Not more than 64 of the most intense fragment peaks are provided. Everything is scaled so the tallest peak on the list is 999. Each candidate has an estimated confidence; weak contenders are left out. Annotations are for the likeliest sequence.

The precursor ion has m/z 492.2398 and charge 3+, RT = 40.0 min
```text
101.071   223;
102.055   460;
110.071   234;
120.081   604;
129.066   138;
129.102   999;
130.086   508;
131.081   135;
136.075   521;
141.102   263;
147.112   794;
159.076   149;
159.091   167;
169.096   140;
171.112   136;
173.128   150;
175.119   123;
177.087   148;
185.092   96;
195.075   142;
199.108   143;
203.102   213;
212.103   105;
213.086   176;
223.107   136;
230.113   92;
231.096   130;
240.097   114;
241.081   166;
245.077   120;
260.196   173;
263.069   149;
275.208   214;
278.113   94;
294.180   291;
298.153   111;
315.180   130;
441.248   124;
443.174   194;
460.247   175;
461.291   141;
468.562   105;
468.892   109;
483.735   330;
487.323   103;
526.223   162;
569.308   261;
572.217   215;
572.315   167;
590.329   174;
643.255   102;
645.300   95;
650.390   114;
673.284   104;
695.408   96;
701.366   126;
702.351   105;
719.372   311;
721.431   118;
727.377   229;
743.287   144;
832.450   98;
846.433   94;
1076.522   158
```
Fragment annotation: 147.112: y1; 275.208: y2; 461.291: y3; 590.329: y4; 719.372: y5; 832.450: y6; 1076.522: y8; 468.562: y11+++; 169.096: b2; 643.255: b6; 129.102: y1-H2O; 130.086: y1-NH3; 572.315: y4-H2O; 701.366: y5-H2O; 645.300: y10-NH3++; 141.102: a2; 443.174: int PTED; 572.217: int PTEDE; 102.055: immonium E; 159.091: immonium W; 468.892: y11+++ isotope
Best candidate: APTEDEIEEWKK (confidence 99%)
Molecular formula: C65H99N15O24; Theoretical neutral mass: 1473.6987 Da; Matched intensity: 43%; Source protein: Pre-mRNA-splicing factor Slu7 (Slu7, Q9VAQ7); Residues: 550-561; Protein's organism: Drosophila melanogaster; Neutral mass: 1473.698 Da; Order not fixed by the main ion series: T3-E4, D5-E6

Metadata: Sample organism: Drosophila melanogaster. Digestion: trypsin. Mass spectrometer Q Exactive, fragmentation HCD.